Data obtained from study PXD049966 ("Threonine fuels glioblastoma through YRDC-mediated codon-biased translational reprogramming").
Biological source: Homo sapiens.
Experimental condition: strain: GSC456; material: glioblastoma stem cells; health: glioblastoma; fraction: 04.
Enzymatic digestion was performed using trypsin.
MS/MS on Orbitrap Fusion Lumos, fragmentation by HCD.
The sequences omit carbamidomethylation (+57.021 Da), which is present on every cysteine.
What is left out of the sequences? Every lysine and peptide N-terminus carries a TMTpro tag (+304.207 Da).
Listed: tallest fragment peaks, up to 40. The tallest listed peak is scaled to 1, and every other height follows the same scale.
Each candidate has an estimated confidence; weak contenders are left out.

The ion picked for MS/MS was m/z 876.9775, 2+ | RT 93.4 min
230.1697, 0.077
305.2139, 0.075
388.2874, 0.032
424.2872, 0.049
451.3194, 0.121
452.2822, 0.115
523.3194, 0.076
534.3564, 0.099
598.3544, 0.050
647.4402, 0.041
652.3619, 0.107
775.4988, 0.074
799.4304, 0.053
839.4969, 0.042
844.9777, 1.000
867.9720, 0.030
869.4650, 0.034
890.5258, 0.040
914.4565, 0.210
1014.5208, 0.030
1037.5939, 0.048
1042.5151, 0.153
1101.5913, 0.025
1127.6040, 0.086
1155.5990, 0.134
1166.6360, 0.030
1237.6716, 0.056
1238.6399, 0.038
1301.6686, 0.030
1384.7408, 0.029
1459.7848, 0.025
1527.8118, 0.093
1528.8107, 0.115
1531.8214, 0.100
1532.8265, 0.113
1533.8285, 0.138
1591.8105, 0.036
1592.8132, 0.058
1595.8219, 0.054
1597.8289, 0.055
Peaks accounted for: 844.9777 = precursor-CH4SO(2+), 914.4565 = b5, 1042.5151 = b6, 1155.5990 = b7, 451.3194 = y1, 452.2822 = b1, 652.3619 = b3, 534.3564 = y2-CH4SO, 1127.6040 = a7, 523.3194 = b2, 305.2139 = cleaved tag, 775.4988 = y4-CH4SO, 1237.6716 = y8-CH4SO, 799.4304 = b4, 598.3544 = y2, 424.2872 = a1, 1037.5939 = y6-CH4SO, 839.4969 = y4, 647.4402 = y3-CH4SO, 890.5258 = y5-CH4SO, 1238.6399 = b8-CH4SO, 1166.6360 = y7-CH4SO, 1014.5208 = a6, 1301.6686 = y8, 867.9720 = precursor-H2O(2+), 1101.5913 = y6
Interpretation: FAEFDQIM[Oxidation]K [almost certain, 99%]
Modifications: oxidation on M8
Mass error: -0.5 ppm
Matched intensity: 75%
Backbone bonds with an ion: 8 of 8
From protein: Unconventional myosin-VI (MYO6, Q9UM54)
Organism: Homo sapiens
Neutral mass: 1751.940 Da
Stretches of unproven order: none